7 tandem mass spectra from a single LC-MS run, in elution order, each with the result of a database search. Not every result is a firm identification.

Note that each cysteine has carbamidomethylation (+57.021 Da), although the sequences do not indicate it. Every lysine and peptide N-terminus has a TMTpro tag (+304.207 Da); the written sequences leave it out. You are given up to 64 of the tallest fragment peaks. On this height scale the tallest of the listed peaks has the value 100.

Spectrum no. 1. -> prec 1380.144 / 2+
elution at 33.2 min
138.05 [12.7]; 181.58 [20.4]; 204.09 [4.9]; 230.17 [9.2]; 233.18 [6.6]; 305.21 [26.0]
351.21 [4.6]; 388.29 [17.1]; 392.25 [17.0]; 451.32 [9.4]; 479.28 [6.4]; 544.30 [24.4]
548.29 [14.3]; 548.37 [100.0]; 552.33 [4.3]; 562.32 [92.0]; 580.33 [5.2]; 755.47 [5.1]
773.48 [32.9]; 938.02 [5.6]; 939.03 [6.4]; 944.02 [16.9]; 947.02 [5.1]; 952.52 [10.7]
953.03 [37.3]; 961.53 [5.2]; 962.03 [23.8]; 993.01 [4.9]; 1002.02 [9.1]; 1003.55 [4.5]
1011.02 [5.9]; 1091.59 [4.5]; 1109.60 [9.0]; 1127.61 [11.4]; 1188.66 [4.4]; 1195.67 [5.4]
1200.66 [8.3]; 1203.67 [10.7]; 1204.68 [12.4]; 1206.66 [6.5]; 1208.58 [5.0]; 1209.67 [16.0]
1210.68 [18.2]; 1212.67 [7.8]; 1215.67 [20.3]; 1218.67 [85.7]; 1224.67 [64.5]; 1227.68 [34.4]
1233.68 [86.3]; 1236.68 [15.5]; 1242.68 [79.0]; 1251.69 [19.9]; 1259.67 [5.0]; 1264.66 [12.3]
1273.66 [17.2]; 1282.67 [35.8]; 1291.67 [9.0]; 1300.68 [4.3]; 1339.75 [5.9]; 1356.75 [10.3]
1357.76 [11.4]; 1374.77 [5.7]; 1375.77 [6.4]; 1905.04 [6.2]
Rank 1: SSTPPRQS[+79.9663]PS[+79.9663]RSSS[+79.9663]PQPK
Confidence: very low, 20%
Close rivals: SSTPPRQS[+79.9663]PSRS[+79.9663]SS[+79.9663]PQPK [very low, 15%]; SSTPPRQS[+79.9663]PSRSS[+79.9663]S[+79.9663]PQPK [very low, 15%]; SST[+79.9663]PPRQS[+79.9663]PSRSSS[+79.9663]PQPK [very low, 5%]
Precursor neutral mass: 2758.273 Da
Peaks accounted for (first sequence): intact tag (305.21), internal PPR (351.21), b1 (392.25), y1 (451.32), b2 (479.28), y2 (548.37), a3 (552.33), b3-18 (562.32), b3 (580.33), y4-18 (755.47), y4 (773.48), b8-98 (1127.61), b9-98 (1224.67)

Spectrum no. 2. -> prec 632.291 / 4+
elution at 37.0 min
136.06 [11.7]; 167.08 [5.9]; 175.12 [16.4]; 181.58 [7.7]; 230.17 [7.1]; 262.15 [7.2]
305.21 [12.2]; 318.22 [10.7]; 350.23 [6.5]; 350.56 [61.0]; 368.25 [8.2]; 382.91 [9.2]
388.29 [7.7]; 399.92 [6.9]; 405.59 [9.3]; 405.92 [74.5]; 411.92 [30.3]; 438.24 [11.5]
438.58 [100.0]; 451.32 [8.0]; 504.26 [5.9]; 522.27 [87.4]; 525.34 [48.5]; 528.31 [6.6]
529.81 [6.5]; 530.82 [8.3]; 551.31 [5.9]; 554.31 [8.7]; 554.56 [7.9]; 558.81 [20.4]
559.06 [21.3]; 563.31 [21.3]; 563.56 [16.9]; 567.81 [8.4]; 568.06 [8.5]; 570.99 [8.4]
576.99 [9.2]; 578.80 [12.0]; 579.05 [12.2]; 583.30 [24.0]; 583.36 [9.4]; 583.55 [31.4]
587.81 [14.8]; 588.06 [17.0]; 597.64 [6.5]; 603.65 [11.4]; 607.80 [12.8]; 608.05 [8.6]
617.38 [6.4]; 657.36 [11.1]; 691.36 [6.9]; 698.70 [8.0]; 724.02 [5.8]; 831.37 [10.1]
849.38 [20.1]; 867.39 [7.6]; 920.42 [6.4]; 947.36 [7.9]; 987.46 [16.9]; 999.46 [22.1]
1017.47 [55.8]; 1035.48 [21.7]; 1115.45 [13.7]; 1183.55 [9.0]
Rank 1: SRKS[+79.9663]PS[+79.9663]PAGGGSS[+79.9663]PYSR
Confidence: low, 45%
Close rivals: S[+79.9663]RKSPS[+79.9663]PAGGGSS[+79.9663]PYSR [very low, 25%]; SRKS[+79.9663]PS[+79.9663]PAGGGS[+79.9663]SPYSR [very low, 10%]; S[+79.9663]RKSPS[+79.9663]PAGGGS[+79.9663]SPYSR [very low, 5%]
Precursor neutral mass: 2525.135 Da
Peaks accounted for (first sequence): y1 (175.12), y2 (262.15), intact tag (305.21), y4-18 (504.26), y4 (522.27), b4-98^2 (525.34), precursor-98^4 (607.80), precursor-98^4 iso1 (608.05), b6-98^2 (657.36), y9-98 (849.38), y10-98 (920.42), y9 (947.36), y11-98 (1017.47), y11 (1115.45)

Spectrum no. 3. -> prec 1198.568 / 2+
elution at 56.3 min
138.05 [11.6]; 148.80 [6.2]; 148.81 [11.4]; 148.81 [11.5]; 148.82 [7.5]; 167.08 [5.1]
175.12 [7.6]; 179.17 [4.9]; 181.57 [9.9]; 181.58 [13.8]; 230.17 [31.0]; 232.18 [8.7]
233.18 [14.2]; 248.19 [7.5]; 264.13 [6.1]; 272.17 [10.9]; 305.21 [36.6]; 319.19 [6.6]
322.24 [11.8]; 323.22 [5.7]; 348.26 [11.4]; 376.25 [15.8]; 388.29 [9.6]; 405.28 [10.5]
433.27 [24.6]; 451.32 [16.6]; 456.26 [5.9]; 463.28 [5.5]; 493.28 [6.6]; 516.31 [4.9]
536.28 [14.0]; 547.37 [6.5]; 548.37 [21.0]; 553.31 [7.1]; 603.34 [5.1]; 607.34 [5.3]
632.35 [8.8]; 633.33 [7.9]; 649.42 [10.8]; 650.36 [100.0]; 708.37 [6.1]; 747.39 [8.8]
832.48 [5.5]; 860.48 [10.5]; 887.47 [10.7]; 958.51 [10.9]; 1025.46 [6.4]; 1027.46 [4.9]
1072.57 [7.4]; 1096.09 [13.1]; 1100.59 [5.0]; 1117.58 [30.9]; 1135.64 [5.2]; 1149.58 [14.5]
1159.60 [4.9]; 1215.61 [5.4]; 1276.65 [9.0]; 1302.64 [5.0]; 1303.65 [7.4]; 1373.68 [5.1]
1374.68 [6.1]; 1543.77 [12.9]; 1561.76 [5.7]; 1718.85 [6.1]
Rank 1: QM[+15.9949]SSGLASGAEAPAS[+79.9663]PPPSPR selected as M+1
Confidence: fairly high, 90%
Backbone bonds with an ion: 6 of 20
Precursor neutral mass: 2395.121 Da (M+1 peak)
Peaks accounted for: y1 (175.12), y2 (272.17), intact tag (305.21), a1 (405.28), b1 (433.27), y4 (456.26), b2-64 (516.31), y5-17 (536.28), y5 (553.31), b3-64 (603.34), y6-18 (632.35), y6-17 (633.33), y6 (650.36), b5-64 (747.39), b6-64 (860.48), y9-98 (887.47), y10-98 (958.51), y13-98 (1215.61), y14-98 (1302.64), y14-98 iso1 (1303.65), y15-98 (1373.68), y15-98 iso1 (1374.68)

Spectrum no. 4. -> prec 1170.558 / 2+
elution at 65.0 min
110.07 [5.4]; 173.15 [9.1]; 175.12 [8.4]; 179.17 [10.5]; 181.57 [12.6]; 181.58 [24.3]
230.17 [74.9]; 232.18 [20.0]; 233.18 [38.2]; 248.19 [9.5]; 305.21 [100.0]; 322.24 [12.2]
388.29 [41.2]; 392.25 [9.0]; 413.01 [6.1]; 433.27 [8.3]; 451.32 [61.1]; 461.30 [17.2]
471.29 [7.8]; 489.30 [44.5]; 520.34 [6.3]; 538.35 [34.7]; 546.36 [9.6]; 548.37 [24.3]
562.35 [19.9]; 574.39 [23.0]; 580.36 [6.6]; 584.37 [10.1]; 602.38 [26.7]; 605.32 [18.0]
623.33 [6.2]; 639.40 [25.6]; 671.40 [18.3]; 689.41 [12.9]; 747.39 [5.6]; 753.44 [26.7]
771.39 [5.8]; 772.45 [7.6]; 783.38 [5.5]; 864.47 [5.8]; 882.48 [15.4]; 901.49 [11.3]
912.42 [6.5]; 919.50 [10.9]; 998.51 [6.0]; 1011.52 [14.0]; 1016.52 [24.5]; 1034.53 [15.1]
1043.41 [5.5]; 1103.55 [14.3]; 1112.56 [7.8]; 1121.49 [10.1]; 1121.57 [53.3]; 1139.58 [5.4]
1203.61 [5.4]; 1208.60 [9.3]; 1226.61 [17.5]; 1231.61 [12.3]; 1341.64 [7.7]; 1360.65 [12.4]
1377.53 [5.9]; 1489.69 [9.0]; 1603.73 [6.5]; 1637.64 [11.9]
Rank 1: PSLSTEDS[+79.9663]QEENTSK
Confidence: medium, 70%
Close rivals: PSLST[+79.9663]EDSQEENTSK [very low, 25%]
Precursor neutral mass: 2339.101 Da
Peaks accounted for (first sequence): intact tag (305.21), y1 (451.32), a2 (461.30), b2-18 (471.29), b2 (489.30), y2-18 (520.34), y2 (538.35), a3 (574.39), b3-18 (584.37), b3 (602.38), y3 (639.40), b4-18 (671.40), b4 (689.41), y4 (753.44), b5-18 (772.45), y5-18 (864.47), y5 (882.48), b6-18 (901.49), b6 (919.50), y6 (1011.52), b7-18 (1016.52), b7 (1034.53), b8-98 (1103.55), precursor-98^2 (1121.57), y7 (1139.58), y8-98 (1208.60), b9-98 (1231.61), b10-98 (1360.65), b11-98 (1489.69), b12-98 (1603.73)

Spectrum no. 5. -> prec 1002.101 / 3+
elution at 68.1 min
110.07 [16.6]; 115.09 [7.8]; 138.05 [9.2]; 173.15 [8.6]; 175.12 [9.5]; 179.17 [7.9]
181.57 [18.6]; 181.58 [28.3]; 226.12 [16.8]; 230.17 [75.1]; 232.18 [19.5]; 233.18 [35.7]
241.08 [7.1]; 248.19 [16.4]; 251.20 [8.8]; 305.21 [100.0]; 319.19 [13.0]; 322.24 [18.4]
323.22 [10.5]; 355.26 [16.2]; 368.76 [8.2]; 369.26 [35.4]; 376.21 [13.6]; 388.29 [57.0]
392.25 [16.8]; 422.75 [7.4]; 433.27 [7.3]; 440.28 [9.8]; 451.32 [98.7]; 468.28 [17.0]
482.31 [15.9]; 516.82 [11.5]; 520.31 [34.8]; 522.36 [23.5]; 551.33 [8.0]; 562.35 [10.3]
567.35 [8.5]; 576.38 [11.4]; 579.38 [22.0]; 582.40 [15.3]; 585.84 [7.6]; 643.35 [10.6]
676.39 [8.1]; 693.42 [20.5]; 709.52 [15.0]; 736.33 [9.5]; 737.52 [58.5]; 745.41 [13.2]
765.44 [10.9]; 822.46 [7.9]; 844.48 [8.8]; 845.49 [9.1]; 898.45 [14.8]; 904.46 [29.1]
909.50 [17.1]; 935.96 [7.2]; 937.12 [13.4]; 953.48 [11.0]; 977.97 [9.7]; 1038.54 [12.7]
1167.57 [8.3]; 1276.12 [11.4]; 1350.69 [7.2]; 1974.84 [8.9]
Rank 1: KPES[+79.9663]S[+79.9663]S[+79.9663]DEEEESENQK
Confidence: high, 98%
Backbone bonds with an ion: 9 of 15
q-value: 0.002
Precursor neutral mass: 3003.281 Da
Peaks accounted for: intact tag (305.21), b1^2 (369.26), y1 (451.32), b3^2 (482.31), b4-98^2 (516.82), y2-17 (562.35), y2 (579.38), y3-17 (676.39), y3 (693.42), a1 (709.52), b1 (737.52), y4 (822.46), y5 (909.50), y6 (1038.54), y7 (1167.57)

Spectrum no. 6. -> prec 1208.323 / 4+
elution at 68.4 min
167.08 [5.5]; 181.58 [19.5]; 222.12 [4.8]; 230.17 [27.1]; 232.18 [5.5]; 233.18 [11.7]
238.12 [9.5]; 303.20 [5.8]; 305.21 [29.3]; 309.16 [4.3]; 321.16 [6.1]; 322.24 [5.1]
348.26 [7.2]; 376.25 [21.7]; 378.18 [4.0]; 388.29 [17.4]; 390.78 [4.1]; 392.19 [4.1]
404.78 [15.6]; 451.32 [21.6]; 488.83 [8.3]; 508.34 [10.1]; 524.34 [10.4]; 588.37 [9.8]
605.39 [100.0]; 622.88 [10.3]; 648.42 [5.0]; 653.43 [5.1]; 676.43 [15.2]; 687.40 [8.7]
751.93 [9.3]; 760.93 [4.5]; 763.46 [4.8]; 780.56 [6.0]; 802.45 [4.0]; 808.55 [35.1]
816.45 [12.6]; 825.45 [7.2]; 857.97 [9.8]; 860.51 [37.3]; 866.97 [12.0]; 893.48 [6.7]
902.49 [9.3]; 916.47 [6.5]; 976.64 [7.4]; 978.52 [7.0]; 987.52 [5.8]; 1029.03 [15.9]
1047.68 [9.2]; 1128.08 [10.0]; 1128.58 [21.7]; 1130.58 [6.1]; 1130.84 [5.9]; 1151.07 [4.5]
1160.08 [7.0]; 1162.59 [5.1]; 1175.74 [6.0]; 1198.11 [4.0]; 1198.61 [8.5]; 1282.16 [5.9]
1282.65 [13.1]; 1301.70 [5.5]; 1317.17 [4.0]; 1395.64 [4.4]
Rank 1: AKPAAQS[+79.9663]EEETATS[+79.9663]PAAS[+79.9663]PTPQSAERSPSQEPSAPGK
Confidence: medium, 80%
Close rivals: AKPAAQS[+79.9663]EEETATS[+79.9663]PAASPT[+79.9663]PQSAERSPSQEPSAPGK [very low, 10%]; AKPAAQS[+79.9663]EEETAT[+79.9663]SPAAS[+79.9663]PTPQSAERSPSQEPSAPGK [very low, 5%]
Precursor neutral mass: 4829.263 Da
Peaks accounted for (first sequence): y3^2 (303.20), intact tag (305.21), a1 (348.26), b1 (376.25), b2^2 (404.78), y1 (451.32), b4^2 (488.83), y2 (508.34), b5^2 (524.34), b6^2 (588.37), y3 (605.39), b7-98^2 (622.88), y4 (676.43), b8-98^2 (687.40), b9-98^2 (751.93), y5 (763.46), a2 (780.56), b2 (808.55), b10-98^2 (816.45), y6 (860.51), b11-98^2 (866.97), b12-98^2 (902.49), y15^2 (916.47), b4 (976.64), y17^2 (1029.03), b5 (1047.68), y19^2 (1128.08), y19^2 iso1 (1128.58), y20-98^2 (1162.59), b6 (1175.74), y21-98^2 (1198.11), y21-98^2 iso1 (1198.61), y23-98^2 (1282.16), y23-98^2 iso1 (1282.65), y10 (1301.70)

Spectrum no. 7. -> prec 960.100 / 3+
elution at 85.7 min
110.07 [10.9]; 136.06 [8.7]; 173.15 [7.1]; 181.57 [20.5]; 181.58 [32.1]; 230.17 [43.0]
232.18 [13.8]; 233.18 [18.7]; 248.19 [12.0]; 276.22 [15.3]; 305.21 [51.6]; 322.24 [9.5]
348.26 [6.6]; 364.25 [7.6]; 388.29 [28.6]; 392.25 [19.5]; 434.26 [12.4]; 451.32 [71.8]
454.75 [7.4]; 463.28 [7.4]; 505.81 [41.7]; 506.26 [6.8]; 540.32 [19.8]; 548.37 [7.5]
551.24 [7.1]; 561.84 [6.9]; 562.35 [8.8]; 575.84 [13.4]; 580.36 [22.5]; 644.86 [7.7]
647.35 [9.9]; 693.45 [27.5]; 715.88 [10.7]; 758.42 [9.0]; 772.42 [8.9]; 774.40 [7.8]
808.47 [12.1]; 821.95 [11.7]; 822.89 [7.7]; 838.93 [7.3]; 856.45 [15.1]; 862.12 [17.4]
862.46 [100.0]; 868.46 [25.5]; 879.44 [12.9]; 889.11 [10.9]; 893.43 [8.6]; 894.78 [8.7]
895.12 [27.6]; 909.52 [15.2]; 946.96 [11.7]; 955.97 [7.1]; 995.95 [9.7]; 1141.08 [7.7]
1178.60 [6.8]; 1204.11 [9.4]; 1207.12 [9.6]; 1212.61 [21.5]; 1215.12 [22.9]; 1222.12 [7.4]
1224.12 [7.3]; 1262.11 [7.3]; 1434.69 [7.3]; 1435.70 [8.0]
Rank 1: SAKDS[+79.9663]AS[+79.9663]S[+79.9663]EEETDLEK
Confidence: fairly high, 95%
Backbone bonds with an ion: 8 of 15
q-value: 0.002
Precursor neutral mass: 2877.278 Da
Peaks accounted for: intact tag (305.21), a1 (364.25), b1 (392.25), y1 (451.32), b2 (463.28), b4^2 (505.81), b5-98^2 (540.32), y2-18 (562.35), b6-98^2 (575.84), y2 (580.36), y3 (693.45), y4 (808.47), y5 (909.52)

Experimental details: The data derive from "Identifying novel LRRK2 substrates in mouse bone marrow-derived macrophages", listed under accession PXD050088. Derived from Mus musculus. Peptides were produced with trypsin as the protease. The peptide ions were fragmented by HCD; the mass spectrometer was Orbitrap Eclipse.